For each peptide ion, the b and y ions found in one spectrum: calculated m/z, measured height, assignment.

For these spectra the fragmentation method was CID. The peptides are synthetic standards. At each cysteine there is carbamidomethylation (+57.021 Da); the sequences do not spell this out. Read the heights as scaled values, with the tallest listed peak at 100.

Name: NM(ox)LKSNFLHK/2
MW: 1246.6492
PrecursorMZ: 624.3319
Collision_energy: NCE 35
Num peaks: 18
262.086 50 b2
284.172 25 y2
375.170 29 b3
397.256 12 y3
493.793 17 y8(2+)
503.265 12 b4
544.324 21 y4
551.279 71 b9(2+)
567.310 96 y9(2+)
590.297 25 b5
658.367 12 y5
704.340 8 b6
745.399 100 y6
851.408 12 b7
873.494 58 y7
964.492 67 b8
986.578 50 y8
1101.551 25 b9

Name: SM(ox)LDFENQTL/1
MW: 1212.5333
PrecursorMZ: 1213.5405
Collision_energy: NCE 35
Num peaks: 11
463.186 6 b4
475.251 4 y4
604.294 6 y5
610.254 11 b5
739.297 44 b6
751.362 14 y6
853.340 33 b7
866.389 6 y7
979.473 17 y8
981.398 100 b8
1082.446 92 b9

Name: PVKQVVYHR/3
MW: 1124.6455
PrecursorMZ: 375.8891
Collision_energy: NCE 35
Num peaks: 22
156.593 2 y2(2+)
175.119 13 y1
197.128 6 b2
238.124 10 y3(2+)
276.679 9 b5(2+)
287.658 11 y4(2+)
312.178 100 y2
325.223 3 b3
326.213 25 b6(2+)
337.193 3 y5(2+)
401.222 3 y6(2+)
407.745 2 b7(2+)
453.282 4 b4
465.269 43 y7(2+)
475.241 85 y3
476.274 23 b8(2+)
514.804 18 y8(2+)
552.350 9 b5
574.310 10 y4
651.419 3 b6
673.378 2 y5
801.437 3 y6